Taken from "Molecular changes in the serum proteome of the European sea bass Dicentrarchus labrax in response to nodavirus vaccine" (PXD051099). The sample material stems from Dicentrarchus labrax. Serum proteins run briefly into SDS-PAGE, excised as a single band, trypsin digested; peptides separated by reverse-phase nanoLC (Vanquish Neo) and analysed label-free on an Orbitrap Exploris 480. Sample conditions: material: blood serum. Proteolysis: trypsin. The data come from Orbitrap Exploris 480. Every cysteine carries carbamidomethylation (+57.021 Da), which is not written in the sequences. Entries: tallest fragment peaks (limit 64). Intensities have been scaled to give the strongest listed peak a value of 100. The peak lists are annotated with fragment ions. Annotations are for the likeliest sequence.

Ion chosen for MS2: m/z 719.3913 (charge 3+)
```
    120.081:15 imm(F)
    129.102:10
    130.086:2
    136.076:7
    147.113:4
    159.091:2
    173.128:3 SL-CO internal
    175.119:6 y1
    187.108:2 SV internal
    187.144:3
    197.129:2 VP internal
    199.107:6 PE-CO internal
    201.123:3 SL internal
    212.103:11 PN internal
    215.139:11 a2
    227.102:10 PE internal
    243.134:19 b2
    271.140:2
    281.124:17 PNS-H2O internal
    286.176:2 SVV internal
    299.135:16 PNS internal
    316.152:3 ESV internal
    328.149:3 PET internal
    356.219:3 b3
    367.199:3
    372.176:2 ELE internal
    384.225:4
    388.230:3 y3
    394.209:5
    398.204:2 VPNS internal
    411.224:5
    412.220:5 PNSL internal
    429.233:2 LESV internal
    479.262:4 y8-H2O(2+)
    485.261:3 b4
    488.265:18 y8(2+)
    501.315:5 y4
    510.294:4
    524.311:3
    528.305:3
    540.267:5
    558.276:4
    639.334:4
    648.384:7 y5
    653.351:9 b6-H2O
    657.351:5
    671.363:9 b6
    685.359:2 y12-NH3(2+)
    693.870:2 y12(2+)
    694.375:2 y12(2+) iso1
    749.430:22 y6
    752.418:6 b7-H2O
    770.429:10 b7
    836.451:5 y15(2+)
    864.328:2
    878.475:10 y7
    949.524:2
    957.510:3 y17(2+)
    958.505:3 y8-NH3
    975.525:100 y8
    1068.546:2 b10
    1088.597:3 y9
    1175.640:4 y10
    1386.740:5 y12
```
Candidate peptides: {"IELESVVPNSLPETFINVR": "secure"}
Molecular formula: C97H158N24O31
Mass error: -0.2 ppm
Matched intensity: 83%
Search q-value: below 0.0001
Protein: Complement component c3b, tandem duplicate 1 (LOC127354096, A0A8C4GSL5)
Protein positions: 1078-1096
Protein's organism: Dicentrarchus labrax